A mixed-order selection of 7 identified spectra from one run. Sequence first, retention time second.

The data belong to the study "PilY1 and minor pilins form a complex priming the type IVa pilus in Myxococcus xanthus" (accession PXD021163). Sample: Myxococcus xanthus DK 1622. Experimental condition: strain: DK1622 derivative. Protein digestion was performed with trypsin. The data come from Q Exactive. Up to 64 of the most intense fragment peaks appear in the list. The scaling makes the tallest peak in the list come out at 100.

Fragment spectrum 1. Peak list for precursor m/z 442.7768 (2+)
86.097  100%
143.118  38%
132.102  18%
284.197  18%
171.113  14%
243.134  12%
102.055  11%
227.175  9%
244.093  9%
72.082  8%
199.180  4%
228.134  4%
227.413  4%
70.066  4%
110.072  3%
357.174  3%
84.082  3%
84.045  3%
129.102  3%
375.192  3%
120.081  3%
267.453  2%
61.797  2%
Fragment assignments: 132.102 -> y1, 375.192 -> y3, 171.113 -> b2, 284.197 -> b3, 243.134 -> y2-H2O, 357.174 -> y3-H2O, 143.118 -> a2, 199.180 -> LL-CO internal, 227.175 -> LL internal, 228.134 -> LN internal, 244.093 -> NE internal, 84.045 -> imm(E-H2O), 86.097 -> imm(L/I), 102.055 -> imm(E)
Proposed sequence: GLLILNEL - 0.90
tR = 104.3 min

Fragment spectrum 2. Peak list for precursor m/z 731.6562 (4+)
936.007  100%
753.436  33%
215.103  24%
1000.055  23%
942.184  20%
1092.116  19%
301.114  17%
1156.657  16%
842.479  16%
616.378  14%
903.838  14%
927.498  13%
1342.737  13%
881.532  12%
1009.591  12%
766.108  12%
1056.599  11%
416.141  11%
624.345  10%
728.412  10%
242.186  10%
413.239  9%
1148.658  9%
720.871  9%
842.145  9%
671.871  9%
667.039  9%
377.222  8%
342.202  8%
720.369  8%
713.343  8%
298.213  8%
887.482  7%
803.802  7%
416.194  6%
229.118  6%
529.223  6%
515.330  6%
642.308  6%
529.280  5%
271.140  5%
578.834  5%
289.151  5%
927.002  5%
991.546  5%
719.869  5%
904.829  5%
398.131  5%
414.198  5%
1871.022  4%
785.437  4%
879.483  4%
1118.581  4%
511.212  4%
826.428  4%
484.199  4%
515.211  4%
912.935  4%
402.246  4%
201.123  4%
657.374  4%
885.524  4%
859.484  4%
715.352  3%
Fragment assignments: 402.246 -> y3, 515.330 -> y4, 616.378 -> y5, 753.436 -> y6, 377.222 -> y6^2, 881.532 -> y7, 1009.591 -> y8, 1156.657 -> y9, 578.834 -> y9^2, 1342.737 -> y10, 671.871 -> y10^2, 728.412 -> y11^2, 785.437 -> y12^2, 887.482 -> y14^2, 1871.022 -> y15, 936.007 -> y15^2, 624.345 -> y15^3, 1000.055 -> y16^2, 667.039 -> y16^3, 1056.599 -> y17^2, 1092.116 -> y18^2, 1148.658 -> y19^2, 766.108 -> y19^3, 803.802 -> y20^3, 842.145 -> y21^3, 903.838 -> y23^3, 942.184 -> y24^3, 215.103 -> b2, 515.211 -> b5, 927.002 -> y15-H2O^2, 927.498 -> y15-NH3^2, 991.546 -> y16-NH3^2, 201.123 -> DL-CO internal, 229.118 -> DL internal, 242.186 -> LK internal, 298.213 -> LLA internal, 301.114 -> DGQ internal, 342.202 -> DLL internal, 413.239 -> DLLA internal, 414.198 -> GQDL internal, 416.141 -> DGQD internal, 416.194 -> PGFN internal, 529.280 -> PGFNI internal, 715.352 -> PGFNIW internal, 842.479 -> y21^3+i
Proposed sequence: VDGQDLLALKPGFNIWFQKHTLNLR - 0.99
tR = 92.3 min

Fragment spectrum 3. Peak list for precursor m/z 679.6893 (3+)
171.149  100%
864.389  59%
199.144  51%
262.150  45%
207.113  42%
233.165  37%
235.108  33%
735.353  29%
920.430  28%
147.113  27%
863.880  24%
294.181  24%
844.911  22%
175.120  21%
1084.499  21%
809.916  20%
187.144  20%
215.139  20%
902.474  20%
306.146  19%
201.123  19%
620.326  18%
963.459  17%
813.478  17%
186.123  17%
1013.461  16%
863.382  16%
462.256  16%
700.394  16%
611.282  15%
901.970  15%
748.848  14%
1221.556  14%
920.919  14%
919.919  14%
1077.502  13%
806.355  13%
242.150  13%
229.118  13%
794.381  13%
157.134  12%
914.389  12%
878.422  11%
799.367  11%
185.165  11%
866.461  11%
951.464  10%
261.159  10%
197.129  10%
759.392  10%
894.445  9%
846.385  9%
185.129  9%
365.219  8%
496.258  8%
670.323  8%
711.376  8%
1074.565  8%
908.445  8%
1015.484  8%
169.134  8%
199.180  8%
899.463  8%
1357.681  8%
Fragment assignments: 147.113 -> y1, 462.256 -> y4, 620.326 -> y6, 735.353 -> y7, 864.389 -> y8, 963.459 -> y9, 1077.502 -> y10, 215.139 -> b2, 700.394 -> b6, 813.478 -> b7, 1074.565 -> b9, 846.385 -> y8-H2O, 197.129 -> b2-H2O, 187.144 -> a2
Proposed sequence: ITKDIELFNVEDSASLDK - 0.90
tR = 66.6 min

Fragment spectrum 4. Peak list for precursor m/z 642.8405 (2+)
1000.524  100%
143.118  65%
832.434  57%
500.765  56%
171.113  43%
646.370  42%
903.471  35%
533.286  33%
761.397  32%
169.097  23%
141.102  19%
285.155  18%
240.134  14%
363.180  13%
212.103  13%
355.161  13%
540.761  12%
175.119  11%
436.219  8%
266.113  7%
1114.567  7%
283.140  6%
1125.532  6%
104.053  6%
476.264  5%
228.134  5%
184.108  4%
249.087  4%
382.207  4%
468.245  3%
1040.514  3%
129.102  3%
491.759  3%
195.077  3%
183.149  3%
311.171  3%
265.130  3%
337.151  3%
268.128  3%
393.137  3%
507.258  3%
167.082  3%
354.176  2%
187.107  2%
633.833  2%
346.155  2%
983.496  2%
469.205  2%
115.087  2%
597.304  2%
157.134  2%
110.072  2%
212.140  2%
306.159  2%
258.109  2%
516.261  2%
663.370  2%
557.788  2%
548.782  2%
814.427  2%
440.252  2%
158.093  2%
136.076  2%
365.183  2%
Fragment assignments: 175.119 -> y1, 306.159 -> y2, 363.180 -> y3, 476.264 -> y4, 533.286 -> y5, 646.370 -> y6, 761.397 -> y7, 832.434 -> y8, 903.471 -> y9, 1000.524 -> y10, 500.765 -> y10^2, 1114.567 -> y11, 557.788 -> y11^2, 171.113 -> b2, 285.155 -> b3, 382.207 -> b4, 158.093 -> y1-NH3, 346.155 -> y3-NH3, 516.261 -> y5-NH3, 814.427 -> y8-H2O, 983.496 -> y10-NH3, 491.759 -> y10-H2O^2, 548.782 -> y11-H2O^2, 268.128 -> b3-NH3, 365.183 -> b4-NH3, 436.219 -> b5-NH3, 507.258 -> b6-NH3, 143.118 -> a2, 633.833 -> precursor-H2O^2, 141.102 -> PA-CO internal, 169.097 -> PA internal, 184.108 -> NP-CO internal, 212.103 -> NP internal, 228.134 -> LN internal, 240.134 -> PAA internal, 258.109 -> AAD internal, 283.140 -> NPA internal, 354.176 -> NPAA internal, 355.161 -> PAAD internal, 468.245 -> PAADL internal, 104.053 -> imm(M)
Proposed sequence: GLNPAADLGLGMR - 0.99
tR = 68.3 min

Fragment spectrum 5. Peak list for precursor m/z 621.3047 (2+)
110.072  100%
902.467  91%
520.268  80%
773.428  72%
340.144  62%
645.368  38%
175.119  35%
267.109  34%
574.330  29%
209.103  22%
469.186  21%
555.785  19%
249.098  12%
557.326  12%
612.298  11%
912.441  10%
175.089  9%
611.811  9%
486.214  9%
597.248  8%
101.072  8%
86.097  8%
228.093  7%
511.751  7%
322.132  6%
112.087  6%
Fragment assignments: 175.119 -> y1, 574.330 -> y6, 645.368 -> y7, 773.428 -> y8, 902.467 -> y9, 520.268 -> y10^2, 555.785 -> y11^2, 340.144 -> b3, 469.186 -> b4, 597.248 -> b5, 511.751 -> y10-NH3^2, 322.132 -> b3-H2O, 175.089 -> a2, 612.298 -> precursor-H2O^2, 209.103 -> AH internal, 249.098 -> HE-H2O internal, 267.109 -> HE internal, 86.097 -> imm(L/I), 101.072 -> imm(Q), 110.072 -> imm(H), 112.087 -> imm(R-NH3)
Proposed sequence: MAHEQAGALSAR - 0.99
tR = 12.7 min

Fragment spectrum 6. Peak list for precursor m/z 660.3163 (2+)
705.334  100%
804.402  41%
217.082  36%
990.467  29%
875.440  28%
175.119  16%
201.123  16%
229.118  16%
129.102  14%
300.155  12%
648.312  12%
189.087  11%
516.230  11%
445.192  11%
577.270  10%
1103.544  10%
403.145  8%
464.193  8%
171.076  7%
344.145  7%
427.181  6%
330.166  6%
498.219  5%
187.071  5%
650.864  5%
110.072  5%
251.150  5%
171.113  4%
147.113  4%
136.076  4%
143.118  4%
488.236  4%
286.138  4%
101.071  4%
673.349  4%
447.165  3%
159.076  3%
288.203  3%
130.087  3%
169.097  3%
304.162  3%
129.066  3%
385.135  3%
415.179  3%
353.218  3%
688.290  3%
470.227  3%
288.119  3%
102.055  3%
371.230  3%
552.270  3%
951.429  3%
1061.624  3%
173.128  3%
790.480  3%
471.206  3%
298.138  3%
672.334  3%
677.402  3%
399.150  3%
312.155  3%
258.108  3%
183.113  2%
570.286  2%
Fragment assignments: 175.119 -> y1, 304.162 -> y2, 464.193 -> y3, 577.270 -> y4, 648.312 -> y5, 705.334 -> y6, 804.402 -> y7, 875.440 -> y8, 990.467 -> y9, 1103.544 -> y10, 217.082 -> b2, 330.166 -> b3, 445.192 -> b4, 516.230 -> b5, 447.165 -> y3-NH3, 312.155 -> b3-H2O, 427.181 -> b4-H2O, 498.219 -> b5-H2O, 189.087 -> a2, 488.236 -> a5, 101.071 -> GA-CO internal, 129.066 -> GA internal, 143.118 -> AV-CO internal, 159.076 -> DA-CO internal, 171.113 -> AV internal, 187.071 -> DA internal, 201.123 -> DL-CO internal, 229.118 -> DL internal, 286.138 -> DAV internal, 300.155 -> LDA internal, 344.145 -> DLD internal, 415.179 -> DLDA internal, 102.055 -> imm(E)
Proposed sequence: TDLDAVGALC(+57.02)ER - 0.99
tR = 49.2 min

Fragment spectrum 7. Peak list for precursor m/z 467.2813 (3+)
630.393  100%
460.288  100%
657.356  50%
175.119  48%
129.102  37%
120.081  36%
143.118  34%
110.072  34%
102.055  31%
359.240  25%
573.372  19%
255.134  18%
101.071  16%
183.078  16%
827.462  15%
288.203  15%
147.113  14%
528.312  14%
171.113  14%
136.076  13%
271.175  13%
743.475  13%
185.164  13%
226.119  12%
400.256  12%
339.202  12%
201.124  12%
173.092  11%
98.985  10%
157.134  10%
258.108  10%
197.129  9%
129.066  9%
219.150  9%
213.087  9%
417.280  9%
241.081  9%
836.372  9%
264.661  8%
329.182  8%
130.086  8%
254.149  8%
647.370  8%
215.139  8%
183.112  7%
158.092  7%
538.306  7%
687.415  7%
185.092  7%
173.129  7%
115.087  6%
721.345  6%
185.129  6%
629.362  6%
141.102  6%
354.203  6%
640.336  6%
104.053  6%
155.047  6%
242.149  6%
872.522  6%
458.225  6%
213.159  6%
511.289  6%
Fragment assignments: 175.119 -> y1, 288.203 -> y2, 359.240 -> y3, 460.288 -> y4, 573.372 -> y5, 630.393 -> y6, 743.475 -> y7, 872.522 -> y8, 400.256 -> b4, 528.312 -> b5, 264.661 -> b5^2, 657.356 -> b6, 329.182 -> b6^2, 827.462 -> b8, 158.092 -> y1-NH3, 271.175 -> y2-NH3, 183.112 -> b2-NH3, 511.289 -> b5-NH3, 640.336 -> b6-NH3, 629.362 -> a6, 143.118 -> LG-CO internal, 157.134 -> AL-CO internal, 171.113 -> LG internal, 173.092 -> TA internal, 173.129 -> SL-CO internal, 185.129 -> AL internal, 197.129 -> IT-H2O internal, 201.124 -> SL internal, 215.139 -> IT internal, 242.149 -> LQ internal, 258.108 -> QE internal, 458.225 -> SLQE internal, 101.071 -> imm(Q), 102.055 -> imm(E)
Proposed sequence: KASLQELGITALR - 0.99
tR = 58.5 min